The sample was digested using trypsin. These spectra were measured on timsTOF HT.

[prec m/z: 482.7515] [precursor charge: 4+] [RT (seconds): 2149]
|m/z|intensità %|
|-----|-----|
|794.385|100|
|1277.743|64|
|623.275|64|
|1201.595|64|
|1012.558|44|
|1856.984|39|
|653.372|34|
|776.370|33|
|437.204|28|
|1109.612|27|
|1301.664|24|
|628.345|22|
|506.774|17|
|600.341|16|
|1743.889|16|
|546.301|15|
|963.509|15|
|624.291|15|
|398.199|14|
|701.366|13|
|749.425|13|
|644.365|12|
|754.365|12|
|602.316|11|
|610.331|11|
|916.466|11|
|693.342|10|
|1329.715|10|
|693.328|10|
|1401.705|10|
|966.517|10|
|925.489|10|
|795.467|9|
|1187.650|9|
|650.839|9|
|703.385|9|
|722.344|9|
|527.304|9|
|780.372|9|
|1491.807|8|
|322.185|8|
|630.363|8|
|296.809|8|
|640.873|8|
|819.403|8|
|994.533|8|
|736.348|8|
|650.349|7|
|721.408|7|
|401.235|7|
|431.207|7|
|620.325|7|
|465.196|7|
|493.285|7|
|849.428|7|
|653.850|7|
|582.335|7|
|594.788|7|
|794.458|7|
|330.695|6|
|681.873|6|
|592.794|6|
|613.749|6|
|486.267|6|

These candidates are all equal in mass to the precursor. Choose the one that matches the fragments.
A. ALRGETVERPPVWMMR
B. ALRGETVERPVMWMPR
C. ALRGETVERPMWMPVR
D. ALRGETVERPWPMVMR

A - ALRGETVERPPVWMMR.

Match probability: 0.90
Ions assigned: y3 437.204; internal TVER 486.267; b9++ 506.774; b5 527.304; b10-H2O++ 546.301; y9-NH3++ 592.794; b6-H2O 610.331; y4 623.275; b6 628.345; b12-H2O++ 644.365; y10++ 650.839; b12++ 653.372; y11++ 701.366; y5 722.344; y13++ 794.385; y6 819.403; y7 916.466; b9-H2O 994.533; b9 1012.558; b10 1109.612; y9 1201.595; y11 1401.705; b13 1491.807; y14 1743.889; y15 1856.984